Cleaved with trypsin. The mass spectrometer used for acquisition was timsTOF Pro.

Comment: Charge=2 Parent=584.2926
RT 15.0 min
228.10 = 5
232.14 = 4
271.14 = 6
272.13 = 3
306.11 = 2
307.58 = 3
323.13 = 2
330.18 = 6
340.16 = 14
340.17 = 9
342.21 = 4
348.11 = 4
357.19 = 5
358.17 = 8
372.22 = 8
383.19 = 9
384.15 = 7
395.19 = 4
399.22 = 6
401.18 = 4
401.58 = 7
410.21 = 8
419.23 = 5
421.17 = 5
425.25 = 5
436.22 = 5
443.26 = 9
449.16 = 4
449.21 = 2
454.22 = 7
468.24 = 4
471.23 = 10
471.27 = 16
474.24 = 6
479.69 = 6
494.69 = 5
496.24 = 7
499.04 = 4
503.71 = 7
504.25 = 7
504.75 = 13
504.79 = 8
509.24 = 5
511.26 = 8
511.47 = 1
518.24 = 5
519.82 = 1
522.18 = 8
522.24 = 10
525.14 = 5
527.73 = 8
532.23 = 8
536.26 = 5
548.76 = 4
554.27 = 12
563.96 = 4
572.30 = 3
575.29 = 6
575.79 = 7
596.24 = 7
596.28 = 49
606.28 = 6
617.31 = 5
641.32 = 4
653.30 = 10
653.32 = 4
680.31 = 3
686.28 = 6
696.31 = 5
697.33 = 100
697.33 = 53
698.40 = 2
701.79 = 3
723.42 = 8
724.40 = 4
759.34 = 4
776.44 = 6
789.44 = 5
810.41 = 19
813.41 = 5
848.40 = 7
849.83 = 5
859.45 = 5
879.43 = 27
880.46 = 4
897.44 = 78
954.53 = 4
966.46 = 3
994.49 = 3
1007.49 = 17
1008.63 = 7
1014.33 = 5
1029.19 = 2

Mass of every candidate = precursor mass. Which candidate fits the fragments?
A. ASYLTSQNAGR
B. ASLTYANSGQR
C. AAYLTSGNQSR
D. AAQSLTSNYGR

(D)

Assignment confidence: almost certain, 99%
Interpreted peaks: y2 232.14; b3 271.14; a4 330.18; b4-H2O 340.16; b4 358.17; a5 443.26; b5 471.27; y9-H2O^2 504.25; y9-NH3^2 504.75; y4 509.24; b6 572.30; precursor-H2O^2 575.29; precursor-NH3^2 575.79; y5 596.28; b7-H2O 641.32; y6-NH3 680.31; y6 697.33; y7 810.41; y8-H2O 879.43; y8 897.44; y9-H2O 1007.49